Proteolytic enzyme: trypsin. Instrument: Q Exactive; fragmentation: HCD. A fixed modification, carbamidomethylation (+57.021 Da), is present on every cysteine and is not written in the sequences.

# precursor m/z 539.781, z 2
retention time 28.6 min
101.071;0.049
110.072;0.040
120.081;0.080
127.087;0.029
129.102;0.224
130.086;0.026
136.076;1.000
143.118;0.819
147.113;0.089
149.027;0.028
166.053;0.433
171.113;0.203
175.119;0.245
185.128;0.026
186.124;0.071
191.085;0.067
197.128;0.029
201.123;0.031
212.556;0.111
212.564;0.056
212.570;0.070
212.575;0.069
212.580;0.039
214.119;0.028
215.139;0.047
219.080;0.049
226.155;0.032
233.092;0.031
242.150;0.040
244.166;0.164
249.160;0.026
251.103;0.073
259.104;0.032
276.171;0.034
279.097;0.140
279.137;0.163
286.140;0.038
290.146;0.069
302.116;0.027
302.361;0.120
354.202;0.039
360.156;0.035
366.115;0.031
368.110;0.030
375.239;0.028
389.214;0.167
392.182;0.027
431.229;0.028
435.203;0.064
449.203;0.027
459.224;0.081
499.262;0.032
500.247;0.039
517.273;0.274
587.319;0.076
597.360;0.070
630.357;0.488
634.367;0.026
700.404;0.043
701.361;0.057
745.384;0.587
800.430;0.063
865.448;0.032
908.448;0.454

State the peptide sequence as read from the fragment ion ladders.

The precursor's neutral mass is 1077.547 Da, given m/z 539.781 and charge 2+.

Reading from the C-terminal end, the y series starts at water plus a proton (19.018):
y1 175.119: +156.101 = R
y2 290.146: +115.027 = D
y3 389.214: +99.068 = V
y4 517.273: +128.059 = Q
y5 630.357: +113.084 = L/I
y6 745.384: +115.027 = D
y7 908.448: +163.064 = Y
Whole peptide (MH+) minus the last y ion: 170.11 = a mass that would fit A + V, or G + L/I

b series (read from the N-terminus; start 1.007, a proton):
b2 171.113: +170.106 = a mass that would fit A + V, or G + L/I
b4 449.203: +278.090 = a mass that would fit D + Y, or F + M, or M + M(+15.99)

From these steps alone: <170.106>YDLQVDR. Leu and Ile weigh the same, so both are written L.

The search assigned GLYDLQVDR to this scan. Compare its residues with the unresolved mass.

- GL: calculated 170.106, observed 170.106
Calculated mass 1077.545 Da; observed 1077.547 Da.

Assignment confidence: very high, 99%
Peak labels: 101.07 (imm Q), 136.08 (imm Y), 143.12 (a(2)), 171.11 (b(2)), 175.12 (y(1)), 242.15 (int(LQ)), 251.10 (int(YD-CO)), 279.10 (int(YD)), 290.15 (y(2)), 389.21 (y(3)), 392.18 (int(LYD)), 449.20 (b(4)), 499.26 (y(4)-H2O), 500.25 (y(4)-NH3), 517.27 (y(4)), 630.36 (y(5)), 745.38 (y(6)), 908.45 (y(7))